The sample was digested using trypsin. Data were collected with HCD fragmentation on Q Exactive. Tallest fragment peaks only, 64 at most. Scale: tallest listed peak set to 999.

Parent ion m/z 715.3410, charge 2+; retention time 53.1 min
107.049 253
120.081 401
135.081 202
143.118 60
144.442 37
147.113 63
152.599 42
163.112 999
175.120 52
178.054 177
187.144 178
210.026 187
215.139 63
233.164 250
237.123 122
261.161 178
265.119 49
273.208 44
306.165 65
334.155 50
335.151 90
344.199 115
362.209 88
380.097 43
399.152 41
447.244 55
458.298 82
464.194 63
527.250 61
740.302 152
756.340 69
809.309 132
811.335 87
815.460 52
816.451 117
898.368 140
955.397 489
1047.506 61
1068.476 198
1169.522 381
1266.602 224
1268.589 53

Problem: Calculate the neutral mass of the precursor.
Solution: Multiplying (m/z − 1.00728) by 2 gives a neutral mass of 1428.667 Da.

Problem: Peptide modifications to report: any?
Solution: Yes - carbamidomethylation on C11.

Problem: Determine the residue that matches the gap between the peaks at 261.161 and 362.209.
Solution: Here the gap is 101.048, a match for threonine (T) with its residue mass of 101.048.

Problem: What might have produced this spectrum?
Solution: FLTLGSAFEEC[+57.0215]R (confidence 0.99)

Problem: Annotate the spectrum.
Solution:
955.397 y8
120.081 imm(F)
1169.522 y10
233.164 a2
1068.476 y9
261.161 b2
187.144 LT-CO internal
740.302 y5
898.368 y7
344.199 b3-H2O
335.151 y2
362.209 b3
811.335 y6
464.194 y3
215.139 LT internal
175.120 y1

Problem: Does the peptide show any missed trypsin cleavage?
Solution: Missed cleavages: none.

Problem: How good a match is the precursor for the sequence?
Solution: The calculated value is m/z 715.3427, and the resulting error is -2.3 ppm.